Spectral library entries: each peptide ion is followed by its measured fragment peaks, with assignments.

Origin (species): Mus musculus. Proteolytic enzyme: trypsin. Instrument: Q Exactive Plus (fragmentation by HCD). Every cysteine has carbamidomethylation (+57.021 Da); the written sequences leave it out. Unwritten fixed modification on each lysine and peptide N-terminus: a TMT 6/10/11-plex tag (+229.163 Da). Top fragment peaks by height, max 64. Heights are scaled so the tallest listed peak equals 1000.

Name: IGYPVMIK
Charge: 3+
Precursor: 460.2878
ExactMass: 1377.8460
m/z | relative abundance | Annotation
104.0533 | 131 | immonium M
110.0716 | 187 | 
120.0809 | 39 | 
136.0757 | 122 | immonium Y
141.1021 | 124 | 
145.0970 | 80 | 
147.1128 | 106 | 
157.1334 | 49 | 
159.0916 | 53 | 
169.0970 | 91 | 
169.1337 | 62 | int. PV-CO
172.1151 | 35 | 
173.0919 | 40 | 
195.0876 | 205 | 
197.1282 | 65 | int. PV
200.1392 | 37 | 
217.1367 | 90 | 
221.1284 | 59 | 
228.1341 | 178 | 
230.1700 | 308 | tag ion
240.1339 | 42 | 
242.1861 | 46 | 
260.1966 | 164 | 
275.1750 | 36 | 
283.1395 | 72 | 
296.1348 | 104 | 
299.1712 | 63 | 
313.2232 | 92 | 
315.2591 | 65 | a1
341.2176 | 69 | 
343.2537 | 65 | b1
349.1985 | 42 | 
367.2222 | 52 | 
376.2752 | 663 | y1
377.1934 | 105 | 
381.2184 | 44 | 
382.2096 | 36 | 
384.2602 | 46 | 
395.2034 | 294 | 
400.2754 | 375 | b2
430.3030 | 42 | 
448.2653 | 38 | 
466.2767 | 90 | 
475.3440 | 126 | 
476.2621 | 72 | 
487.3234 | 193 | 
489.3593 | 381 | y2
494.2719 | 361 | 
535.3437 | 283 | a3
563.3387 | 1000 | b3
579.9115 | 43 | 
600.4077 | 108 | 
607.3552 | 80 | 
620.4000 | 323 | y3
638.4056 | 49 | 
660.3926 | 55 | b4
671.4456 | 83 | 
690.3941 | 63 | 
719.4684 | 35 | y4
731.4644 | 81 | a5
752.4490 | 53 | 
759.4577 | 154 | b5
772.4926 | 42 | 
823.4842 | 39 | 
END
Assignment confidence: 99%

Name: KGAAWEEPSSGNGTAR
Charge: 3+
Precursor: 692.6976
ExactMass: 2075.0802
m/z | relative abundance | Annotation
110.0714 | 249 | 
136.0753 | 172 | 
157.0968 | 97 | int. PS-CO
158.0919 | 151 | y1-NH3
159.0912 | 249 | immonium W
175.1184 | 620 | y1
176.1588 | 45 | 
185.0912 | 57 | int. PS
230.1693 | 794 | tag ion
246.1553 | 181 | y2
248.1801 | 195 | 
262.1502 | 126 | 
280.2188 | 103 | 
315.2574 | 228 | 
322.7271 | 117 | b2²⁺
343.2533 | 131 | 
344.2484 | 456 | 
358.2450 | 492 | b3²⁺
376.2748 | 61 | 
379.7671 | 412 | 
393.7637 | 758 | b4²⁺
404.2236 | 114 | y4
423.7054 | 220 | y9²⁺
458.2802 | 304 | 
472.8059 | 716 | 
486.8037 | 400 | b5²⁺
498.2986 | 232 | 
537.3265 | 224 | 
551.3245 | 858 | b6²⁺
560.2761 | 115 | 
575.2883 | 112 | y6
578.2585 | 116 | 
580.8741 | 87 | 
580.9205 | 132 | 
587.4245 | 103 | b1
601.8476 | 157 | 
602.3477 | 160 | 
615.8467 | 642 | b7²⁺
629.3517 | 333 | 
661.3526 | 318 | 
662.3207 | 211 | y7
664.3688 | 50 | b8²⁺
672.3581 | 49 | 
676.8481 | 137 | 
677.1018 | 99 | 
677.3497 | 175 | 
677.5997 | 132 | 
686.6932 | 60 | parent-H2O³⁺
687.0256 | 239 | parent-NH3³⁺
687.7269 | 298 | 
699.3847 | 56 | 
715.4822 | 158 | b3
749.3486 | 317 | y8
758.5253 | 58 | a4
786.5191 | 179 | b4
846.4036 | 1000 | y9
959.4788 | 151 | 
960.4812 | 278 | 
961.4854 | 328 | 
975.4437 | 232 | y10
1102.6428 | 55 | 
1104.4807 | 142 | y11
1231.6761 | 49 | 
1290.5530 | 56 | y12
END
Assignment confidence: 99%

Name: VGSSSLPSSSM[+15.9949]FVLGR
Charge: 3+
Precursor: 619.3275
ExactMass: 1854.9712
m/z | relative abundance | Annotation
110.0711 | 220 | 
115.0864 | 64 | 
116.0704 | 57 | 
120.0804 | 227 | immonium F
136.0750 | 72 | 
141.1015 | 121 | 
157.0965 | 239 | int. PS-CO
158.0917 | 91 | y1-NH3
164.9197 | 69 | 
167.0805 | 99 | int. PS-H2O
169.0962 | 153 | 
173.1276 | 65 | 
175.1181 | 359 | y1
185.0912 | 161 | int. PS
209.0911 | 57 | 
215.1129 | 71 | y2-NH3
230.1689 | 751 | tag ion
232.1394 | 269 | y2
236.1016 | 77 | 
240.1330 | 71 | 
248.1795 | 170 | 
254.1125 | 104 | 
278.6490 | 113 | 
301.0836 | 76 | 
301.2421 | 115 | a1
306.1698 | 62 | 
329.2369 | 161 | b1
345.2225 | 201 | y3
376.2738 | 79 | 
380.5753 | 119 | 
386.2583 | 177 | b2
444.2896 | 110 | y4
445.2586 | 64 | 
462.2645 | 294 | 
473.2911 | 139 | b3
516.7766 | 71 | y10-CH4SO²⁺
532.3270 | 75 | a4
542.3112 | 154 | b4-H2O
548.7736 | 127 | y10²⁺
556.2905 | 166 | 
556.3630 | 181 | 
560.3209 | 305 | b4
570.3595 | 523 | 
591.3583 | 199 | y5
617.3409 | 63 | 
629.3415 | 562 | b5-H2O
647.3525 | 1000 | b5
654.4052 | 83 | 
654.9061 | 88 | 
669.3735 | 161 | 
674.4016 | 108 | 
689.9200 | 68 | 
698.4351 | 63 | 
698.9343 | 66 | 
732.4411 | 267 | a6
742.4251 | 86 | b6-H2O
760.4352 | 334 | b6
848.4583 | 194 | y8-CH4SO
912.4544 | 60 | y8
927.5200 | 118 | 
935.4890 | 257 | y9-CH4SO
999.4839 | 88 | y9
1032.5405 | 389 | y10-CH4SO
1096.5381 | 91 | y10
END
Assignment confidence: 99%

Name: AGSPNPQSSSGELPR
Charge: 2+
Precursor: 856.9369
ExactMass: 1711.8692
m/z | relative abundance | Annotation
110.0715 | 48 | 
115.0866 | 109 | 
136.0753 | 71 | 
140.0815 | 83 | 
158.0922 | 85 | y1-NH3
173.1496 | 44 | 
175.1186 | 307 | y1
176.1595 | 55 | 
186.1529 | 61 | 
188.1592 | 118 | 
212.1021 | 83 | int. PN
212.1392 | 52 | 
226.1179 | 135 | int. PQ
230.1696 | 1000 | tag ion
248.1802 | 47 | 
255.1444 | 434 | y2-NH3
272.1711 | 284 | y2
272.1914 | 50 | 
273.2115 | 259 | a1
301.2065 | 339 | b1
313.1506 | 64 | int. PQS
330.2328 | 67 | a2
331.2176 | 46 | 
358.2280 | 360 | b2
368.2277 | 65 | y3-NH3
385.2546 | 324 | y3
417.2650 | 383 | a3
427.2496 | 60 | b3-H2O
430.2858 | 49 | 
445.2599 | 687 | b3
473.3275 | 40 | 
474.3308 | 86 | 
484.7525 | 54 | 
501.3240 | 78 | 
571.3193 | 56 | y5
600.3907 | 115 | 
628.3608 | 117 | a5
656.3546 | 593 | b5
658.3517 | 56 | y6
673.2784 | 50 | 
745.3868 | 63 | y7
832.4116 | 139 | y8
841.9346 | 56 | 
847.9332 | 152 | parent-H2O²⁺
848.4327 | 197 | parent-NH3²⁺
881.4667 | 92 | b7
960.4662 | 39 | y9
968.4968 | 49 | b8
1057.5237 | 346 | y10
1268.6191 | 368 | y12
1300.6298 | 40 | a12
1328.6265 | 108 | b12
1355.6448 | 54 | y13
1356.6517 | 59 | y13 13C
1412.6707 | 169 | y14
1441.7108 | 69 | b13
1483.7129 | 72 | 
1484.7137 | 73 | 
1537.7212 | 40 | 
1538.7213 | 57 | 
1540.7377 | 47 | 
1554.7473 | 159 | 
1555.7465 | 306 | 
1558.7573 | 228 | 
END
Assignment confidence: 99%

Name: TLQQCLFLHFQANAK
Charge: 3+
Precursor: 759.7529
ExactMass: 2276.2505
m/z | relative abundance | Annotation
101.0710 | 57 | immonium Q
108.0446 | 37 | 
109.0761 | 260 | 
110.0713 | 1000 | immonium H
120.0806 | 518 | immonium F
133.0427 | 94 | immonium C(cam)
136.0751 | 89 | 
165.1016 | 43 | 
166.0609 | 42 | 
175.1183 | 73 | 
176.1590 | 53 | 
188.1590 | 43 | 
197.1283 | 37 | 
198.0872 | 38 | 
201.1018 | 80 | 
223.1547 | 56 | int. LH-CO
230.1693 | 618 | tag ion
248.1798 | 334 | 
251.1493 | 72 | int. LH
257.1382 | 115 | int. HF-CO
276.1343 | 41 | int. FQ
285.1334 | 134 | int. HF
286.6831 | 46 | 
331.2166 | 108 | b1
343.2533 | 61 | 
350.7120 | 103 | 
358.2273 | 47 | 
359.2255 | 99 | 
376.2742 | 338 | y1
385.2219 | 179 | 
395.1824 | 55 | 
430.7266 | 133 | 
441.7641 | 79 | 
444.3003 | 105 | b2
447.3112 | 183 | y2
487.2704 | 44 | 
522.7915 | 96 | y7²⁺
561.3535 | 215 | y3
572.3590 | 187 | b3
632.3907 | 377 | y4
671.8737 | 48 | 
675.3729 | 80 | 
685.8726 | 85 | b9²⁺
686.3740 | 95 | b9²⁺ 13C
700.4153 | 215 | b4
707.3726 | 40 | 
732.3914 | 66 | 
743.4213 | 105 | y5-NH3
754.4122 | 58 | 
769.4397 | 105 | 
797.5027 | 51 | 
832.4495 | 58 | a5
860.4453 | 250 | b5
907.5153 | 270 | y6
945.5381 | 55 | a6
973.5291 | 270 | b6
1044.5739 | 102 | y7
1060.5625 | 42 | 
1061.5737 | 61 | 
1092.6018 | 65 | a7
1120.5984 | 272 | b7
1157.6572 | 35 | y8
1233.6815 | 191 | b8
1234.6851 | 192 | b8 13C
END
Assignment confidence: 99%

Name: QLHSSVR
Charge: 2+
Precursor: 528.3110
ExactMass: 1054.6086
m/z | relative abundance | Annotation
107.9667 | 36 | 
110.0712 | 475 | immonium H
112.0869 | 58 | immonium R-NH3
113.0708 | 71 | 
115.0864 | 124 | 
116.0704 | 108 | 
136.0750 | 77 | 
157.1077 | 32 | y1-H2O
158.0917 | 203 | y1-NH3
159.1120 | 78 | 
164.9197 | 143 | 
173.1487 | 96 | 
175.1182 | 1000 | y1
175.1259 | 34 | 
175.1554 | 58 | 
188.1588 | 113 | 
223.1544 | 57 | int. LH-CO
225.0967 | 119 | int. HS
230.1691 | 505 | tag ion
247.1955 | 81 | 
248.1794 | 81 | 
251.1491 | 129 | int. LH
256.1277 | 62 | 
257.1595 | 91 | y2-NH3
274.1855 | 62 | y2
290.6904 | 335 | 
304.6879 | 378 | 
325.2010 | 34 | 
330.2322 | 184 | a1
334.2066 | 83 | 
338.1801 | 33 | int. LHS
339.1992 | 224 | b4-H2O²⁺
344.1911 | 34 | y3-NH3
348.2036 | 204 | b4²⁺
354.9274 | 81 | 
358.2270 | 703 | b1
361.2170 | 34 | y3
368.7174 | 74 | 
373.7082 | 194 | 
382.7143 | 415 | b5-H2O²⁺
391.7190 | 140 | b5²⁺
418.2517 | 61 | 
432.2498 | 59 | b6-H2O²⁺
443.3167 | 107 | a2
448.2492 | 187 | y4
471.3108 | 457 | b2
498.2937 | 32 | 
513.3033 | 97 | 
519.3042 | 171 | parent-H2O²⁺
568.2801 | 69 | y5-NH3
580.3746 | 126 | a3
582.6519 | 60 | 
585.3079 | 198 | y5
608.3686 | 257 | b3
681.3635 | 69 | y6-NH3
695.4008 | 139 | b4
698.3922 | 267 | y6
764.4199 | 89 | b5-H2O
782.4310 | 143 | b5
826.4477 | 144 | 
880.4672 | 69 | 
881.4738 | 75 | 
897.4844 | 293 | 
898.4827 | 578 | 
END
Assignment confidence: 99%